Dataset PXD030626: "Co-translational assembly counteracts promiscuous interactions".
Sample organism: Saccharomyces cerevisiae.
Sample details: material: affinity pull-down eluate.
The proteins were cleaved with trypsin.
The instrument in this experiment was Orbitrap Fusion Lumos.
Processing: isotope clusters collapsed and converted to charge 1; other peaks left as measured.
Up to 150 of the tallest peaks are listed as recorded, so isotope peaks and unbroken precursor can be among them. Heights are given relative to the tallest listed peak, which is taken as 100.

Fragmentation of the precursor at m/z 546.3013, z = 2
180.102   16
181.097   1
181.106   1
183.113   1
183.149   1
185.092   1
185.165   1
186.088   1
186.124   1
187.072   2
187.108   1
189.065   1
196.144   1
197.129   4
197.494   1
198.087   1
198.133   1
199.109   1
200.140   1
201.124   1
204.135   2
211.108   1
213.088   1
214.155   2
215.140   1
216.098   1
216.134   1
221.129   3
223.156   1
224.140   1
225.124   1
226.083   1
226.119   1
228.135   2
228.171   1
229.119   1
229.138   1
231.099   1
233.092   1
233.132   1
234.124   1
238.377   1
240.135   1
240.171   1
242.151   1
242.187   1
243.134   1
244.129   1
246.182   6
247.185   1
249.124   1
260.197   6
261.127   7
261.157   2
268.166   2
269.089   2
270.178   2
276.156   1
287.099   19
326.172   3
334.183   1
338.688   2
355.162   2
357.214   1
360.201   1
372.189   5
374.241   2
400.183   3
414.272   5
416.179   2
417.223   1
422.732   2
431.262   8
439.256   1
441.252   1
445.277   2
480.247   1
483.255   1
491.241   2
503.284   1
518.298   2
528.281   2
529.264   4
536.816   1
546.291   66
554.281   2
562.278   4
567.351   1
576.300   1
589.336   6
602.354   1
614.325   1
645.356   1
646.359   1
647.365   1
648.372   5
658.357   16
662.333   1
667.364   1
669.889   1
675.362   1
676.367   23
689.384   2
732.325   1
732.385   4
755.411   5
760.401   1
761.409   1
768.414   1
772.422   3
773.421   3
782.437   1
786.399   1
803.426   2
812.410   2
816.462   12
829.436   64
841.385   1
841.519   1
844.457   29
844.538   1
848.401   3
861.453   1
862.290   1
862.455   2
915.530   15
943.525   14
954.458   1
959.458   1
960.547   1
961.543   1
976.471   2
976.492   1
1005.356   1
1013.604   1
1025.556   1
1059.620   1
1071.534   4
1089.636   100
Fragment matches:
417.223  y3 +NQR
554.281  y4 +H
667.364  y5 +L
334.183  y5^2+
768.414  y6 +T
441.252  y7^2+ +I
211.108  b2 +[-17.0265]-QV
658.357  b6-NH3
183.113  a2
Interpretation: [-17.0265]-QVITLHNQR 0.90
Formula: C47H78N16O14
Calculated mass: 1090.5883 Da
Bonds covered: 5 of 8
Source protein: Ribosome production factor 1 (RPF1, P38805)
Residues: 228-236
Organism: Saccharomyces cerevisiae
Neutral mass: 1090.588 Da
Order not fixed by the main ion series: Q1-V2, N7-R9